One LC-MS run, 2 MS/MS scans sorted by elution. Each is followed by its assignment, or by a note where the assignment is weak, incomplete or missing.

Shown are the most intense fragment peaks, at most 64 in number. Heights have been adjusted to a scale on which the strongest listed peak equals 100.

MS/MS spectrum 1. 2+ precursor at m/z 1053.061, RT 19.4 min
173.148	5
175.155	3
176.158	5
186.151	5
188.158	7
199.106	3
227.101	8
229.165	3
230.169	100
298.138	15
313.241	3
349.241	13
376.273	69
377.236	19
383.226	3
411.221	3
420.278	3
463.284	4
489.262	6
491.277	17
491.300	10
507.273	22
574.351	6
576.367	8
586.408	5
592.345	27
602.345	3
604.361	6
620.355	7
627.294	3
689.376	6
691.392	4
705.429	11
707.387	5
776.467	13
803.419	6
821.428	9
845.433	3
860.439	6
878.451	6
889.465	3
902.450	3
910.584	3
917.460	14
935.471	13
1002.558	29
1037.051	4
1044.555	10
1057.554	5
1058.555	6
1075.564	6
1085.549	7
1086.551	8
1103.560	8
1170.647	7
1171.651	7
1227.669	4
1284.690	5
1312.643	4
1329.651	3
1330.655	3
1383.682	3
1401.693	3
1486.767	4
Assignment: none found
Neutral mass: 2104.107 Da

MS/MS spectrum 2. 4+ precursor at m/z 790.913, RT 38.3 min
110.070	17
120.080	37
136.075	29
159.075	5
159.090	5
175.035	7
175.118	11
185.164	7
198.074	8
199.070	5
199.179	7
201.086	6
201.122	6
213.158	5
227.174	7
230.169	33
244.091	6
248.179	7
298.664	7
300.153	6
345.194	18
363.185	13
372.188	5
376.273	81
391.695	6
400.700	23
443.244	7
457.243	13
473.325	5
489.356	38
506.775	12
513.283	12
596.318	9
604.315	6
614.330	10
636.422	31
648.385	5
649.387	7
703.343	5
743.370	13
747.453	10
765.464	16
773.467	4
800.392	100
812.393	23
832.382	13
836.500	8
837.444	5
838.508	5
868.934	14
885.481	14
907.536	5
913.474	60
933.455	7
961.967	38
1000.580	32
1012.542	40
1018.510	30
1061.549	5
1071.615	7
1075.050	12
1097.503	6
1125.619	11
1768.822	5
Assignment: [TMT6plex]-DPATEGIVLIGEIGGHAEENAAEFLK[TMT6plex] with a sodium ion in place of a proton (+21.982 Da); the site is not settled
Probability correct: 0.90
Neutral mass: 3159.623 Da
Fragment assignments:
376.273,y1 +K[TMT6plex]
489.356,y2 +L
636.422,y3 +F
765.464,y4 +E
836.500,y5 +A
907.536,y6 +A
812.393,y13^2
868.934,y14^2 +I
933.455,y15^2 +E
961.967,y16^2 +G
1018.510,y17^2 +I
1075.050,y18^2 +L
345.194,b1 +[TMT6plex]-D
513.283,b3 +PA
614.330,b4 +T
743.370,b5 +E
800.392,b6 +G
913.474,b7 +I
1012.542,b8 +V
1125.619,b9 +L
747.453,y4-18
596.318,b4-18
885.481,a7
185.164,int(IV-28)
199.179,int(LI-28)
201.086,int(AE)
213.158,int(IV)
227.174,int(LI)
244.091,int(EN)
300.153,int(EGI)
110.070,imm. H
120.080,imm. F
230.169,whole tag

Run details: The proteins underwent trypsin digestion. Fragmentation type: HCD.